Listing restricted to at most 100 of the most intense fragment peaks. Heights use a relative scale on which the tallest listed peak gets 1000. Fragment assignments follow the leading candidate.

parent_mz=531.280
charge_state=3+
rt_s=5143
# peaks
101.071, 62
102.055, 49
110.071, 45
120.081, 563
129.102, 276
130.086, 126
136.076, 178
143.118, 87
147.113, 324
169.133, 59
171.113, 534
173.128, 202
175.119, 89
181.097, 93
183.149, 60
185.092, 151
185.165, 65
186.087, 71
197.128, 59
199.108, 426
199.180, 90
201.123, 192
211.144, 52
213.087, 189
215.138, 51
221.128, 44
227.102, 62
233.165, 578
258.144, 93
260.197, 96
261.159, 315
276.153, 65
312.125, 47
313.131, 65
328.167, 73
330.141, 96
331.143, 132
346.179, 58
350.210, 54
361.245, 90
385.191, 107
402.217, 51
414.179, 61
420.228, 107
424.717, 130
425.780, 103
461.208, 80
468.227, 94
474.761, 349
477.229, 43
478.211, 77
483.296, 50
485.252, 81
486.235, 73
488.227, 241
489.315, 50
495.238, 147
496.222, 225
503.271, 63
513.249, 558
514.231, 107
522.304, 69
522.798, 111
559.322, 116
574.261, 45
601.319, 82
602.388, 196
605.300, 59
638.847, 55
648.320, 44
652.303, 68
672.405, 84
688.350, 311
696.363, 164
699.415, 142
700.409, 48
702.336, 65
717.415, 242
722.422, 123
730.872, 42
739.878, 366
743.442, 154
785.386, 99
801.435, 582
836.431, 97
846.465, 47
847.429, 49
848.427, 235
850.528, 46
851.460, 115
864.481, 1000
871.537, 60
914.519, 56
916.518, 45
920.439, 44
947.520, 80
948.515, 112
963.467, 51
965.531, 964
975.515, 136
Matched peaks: 175.119 y1+ +R, 559.322 y5+, 672.405 y6+ +I, 743.442 y7+ +A, 871.537 y8+ +K, 638.847 y11++ +EEF, 696.363 y12++ +D, 739.878 y13++ +S, 201.123 b2+ +LS, 920.439 b8+, 730.872 y13-H2O++, 173.128 a2+, 102.055 imm(E), 120.081 imm(F)
Top hit: LSDEEFKAIAEAIR, fairly high
Mods: none | Molecular formula: C70H114N18O24 | Explained intensity: 14% | Bonds covered: 8 of 13

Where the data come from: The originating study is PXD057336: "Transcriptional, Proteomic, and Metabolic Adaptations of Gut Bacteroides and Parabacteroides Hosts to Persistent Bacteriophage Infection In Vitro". enzyme=trypsin. Instrument = Orbitrap Exploris 480; fragmentation = HCD.